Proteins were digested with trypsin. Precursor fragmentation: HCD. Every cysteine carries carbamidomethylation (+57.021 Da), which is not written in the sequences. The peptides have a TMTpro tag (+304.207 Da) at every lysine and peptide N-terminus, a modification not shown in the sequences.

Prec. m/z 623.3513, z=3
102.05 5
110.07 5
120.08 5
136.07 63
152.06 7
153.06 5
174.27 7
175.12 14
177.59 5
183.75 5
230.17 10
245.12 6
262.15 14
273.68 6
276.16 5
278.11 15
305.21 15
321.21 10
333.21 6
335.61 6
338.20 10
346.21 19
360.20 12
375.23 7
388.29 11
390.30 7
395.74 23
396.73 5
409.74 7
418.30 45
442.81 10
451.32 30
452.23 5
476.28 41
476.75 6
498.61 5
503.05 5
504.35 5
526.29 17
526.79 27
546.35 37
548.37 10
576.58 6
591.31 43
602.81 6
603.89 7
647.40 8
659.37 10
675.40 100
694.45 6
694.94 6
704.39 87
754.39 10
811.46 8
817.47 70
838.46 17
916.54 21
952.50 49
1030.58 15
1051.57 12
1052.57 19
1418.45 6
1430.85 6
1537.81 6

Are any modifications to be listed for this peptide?
No, there is none to report.

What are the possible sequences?
* IQEYNVLLDTLSR (confident, 99%)

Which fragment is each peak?
ion	m/z
immonium E	102.05
immonium Y	136.07
y1	175.12
y2-17	245.12
y2	262.15
YN internal	278.11
tag ion	305.21
y3	375.23
a1	390.30
b1	418.30
y4	476.28
b2	546.35
y5	591.31
a3	647.40
b3	675.40
y6	704.39
y7	817.47
b4	838.46
y8	916.54
b5	952.50
y9	1030.58
b6	1051.57

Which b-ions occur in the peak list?
b1, b2, b3, b4, b5 and b6.

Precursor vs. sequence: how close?
That is an error of -2.9 ppm, since the calculated m/z is 623.3531.